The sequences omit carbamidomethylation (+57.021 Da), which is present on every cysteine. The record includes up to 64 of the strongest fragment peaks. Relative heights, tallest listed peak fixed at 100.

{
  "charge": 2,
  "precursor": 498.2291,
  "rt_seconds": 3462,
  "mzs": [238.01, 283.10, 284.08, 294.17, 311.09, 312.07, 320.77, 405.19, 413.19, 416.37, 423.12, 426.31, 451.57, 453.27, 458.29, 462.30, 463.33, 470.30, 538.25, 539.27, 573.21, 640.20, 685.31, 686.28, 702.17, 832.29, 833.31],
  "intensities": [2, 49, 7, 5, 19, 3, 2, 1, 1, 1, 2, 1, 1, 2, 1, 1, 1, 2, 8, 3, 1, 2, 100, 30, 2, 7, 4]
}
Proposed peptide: YFFDEFK - very strong
Mods: none; Precursor error: +0.0 ppm; Bonds covered: 4 of 6; Protein match: Uncharacterized protein (TCDM_01305, V5BUH4); Protein's organism: Trypanosoma cruzi; Measured neutral mass: 994.444 Da
Peaks accounted for: a_2 at 283.10; y_2 at 294.17; b_2 at 311.09; y_4 at 538.25; y_4 iso1 at 539.27; b_4 at 573.21; y_5 at 685.31; y_5 iso1 at 686.28; b_5 at 702.17

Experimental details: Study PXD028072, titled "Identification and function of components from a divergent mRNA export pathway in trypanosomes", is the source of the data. Sample species: Trypanosoma cruzi Dm28c. The sample: strain: Dm28c; treatment: pull-down bait TcSub2. Protease for the digest: trypsin. Instrument = LTQ Orbitrap XL ETD. Expect fragment mass errors of up to 0.5 m/z.